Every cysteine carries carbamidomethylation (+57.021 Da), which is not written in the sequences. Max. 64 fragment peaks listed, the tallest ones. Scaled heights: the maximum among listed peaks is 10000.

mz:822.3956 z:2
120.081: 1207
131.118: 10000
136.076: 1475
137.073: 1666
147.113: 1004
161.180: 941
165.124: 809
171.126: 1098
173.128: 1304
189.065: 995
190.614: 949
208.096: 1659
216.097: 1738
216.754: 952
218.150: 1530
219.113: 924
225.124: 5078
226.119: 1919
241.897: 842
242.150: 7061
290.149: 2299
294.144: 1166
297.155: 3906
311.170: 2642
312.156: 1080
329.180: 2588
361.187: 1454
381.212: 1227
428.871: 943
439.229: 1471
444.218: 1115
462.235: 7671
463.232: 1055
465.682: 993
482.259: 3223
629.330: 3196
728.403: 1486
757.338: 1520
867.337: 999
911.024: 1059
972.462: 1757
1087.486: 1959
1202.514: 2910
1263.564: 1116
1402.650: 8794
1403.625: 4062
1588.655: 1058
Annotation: {"y1": 147.113, "y2": 218.150, "y3": 381.212, "y4": 482.259, "y5": 629.330, "y6": 728.403, "y8": 972.462, "y9": 1087.486, "y10": 1202.514, "y12": 1402.650, "b2": 242.150, "b3": 329.180, "b11": 1263.564, "y13-NH3²⁺": 757.338, "b2-NH3": 225.124, "b3-H2O": 311.170, "b3-NH3": 312.156, "int QS": 216.097, "immonium F": 120.081, "immonium Y": 136.076}
Best match: LQSLDDDEVFTYAK
Certainty: 0.99
Calculated monoisotopic mass: 1642.7726 Da | Share of listed intensity explained: 50% | Bonds covered: 11 of 13 | Protein's organism: Physcomitrium patens | Order taken from the database: L1-Q2, D7-E8

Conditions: Material from Physcomitrium patens was analysed. Recorded for this sample: material: protonema; treatment: low light; mixed genotypes: wild type background (plastid roGFP2 sensor line) and gr1 knockout. Digest: trypsin. Instrument and fragmentation method: Q Exactive, HCD.